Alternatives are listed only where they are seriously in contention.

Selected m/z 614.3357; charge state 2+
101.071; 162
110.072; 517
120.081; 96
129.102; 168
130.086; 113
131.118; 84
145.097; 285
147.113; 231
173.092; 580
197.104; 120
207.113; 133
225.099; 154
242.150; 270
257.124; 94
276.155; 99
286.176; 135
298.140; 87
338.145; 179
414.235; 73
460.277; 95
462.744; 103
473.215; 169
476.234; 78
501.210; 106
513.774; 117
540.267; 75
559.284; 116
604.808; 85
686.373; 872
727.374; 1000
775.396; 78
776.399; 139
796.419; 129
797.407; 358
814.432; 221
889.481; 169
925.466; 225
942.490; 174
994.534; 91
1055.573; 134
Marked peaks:
m/z 147.113: y1 +K
m/z 276.155: y2 +E
m/z 460.277: y4 +AI
m/z 686.373: y6 +PE
m/z 814.432: y7 +Q
m/z 942.490: y8 +Q
m/z 1055.573: y9 +L
m/z 173.092: b2 +TA
m/z 286.176: b3 +L
m/z 414.235: b4 +Q
m/z 129.102: y1-H2O
m/z 130.086: y1-NH3
m/z 796.419: y7-H2O
m/z 797.407: y7-NH3
m/z 925.466: y8-NH3
m/z 462.744: y8-H2O++
m/z 145.097: a2
m/z 242.150: internal-LQ
m/z 257.124: internal-QQ
m/z 298.140: internal-PEA
m/z 540.267: internal-PEAIE
m/z 101.071: Q immonium
Best match: TALQQPEAIEK
Estimated confidence: very high
Runners-up: n/a
Modified residues: none
Calculated monoisotopic mass: 1226.6507 Da
Precursor mass error: +5.0 ppm
Bond coverage: 7 of 10
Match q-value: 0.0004
Species: Mus musculus
Neutral mass: 1226.657 Da

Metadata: The sample material stems from Mus musculus. Conditions of this sample: strain: C57BL/10J; extract: SDS lysate, MED FASP LysC and trypsin digest. Proteins were digested with trypsin. Data were collected with HCD fragmentation on Q Exactive HF.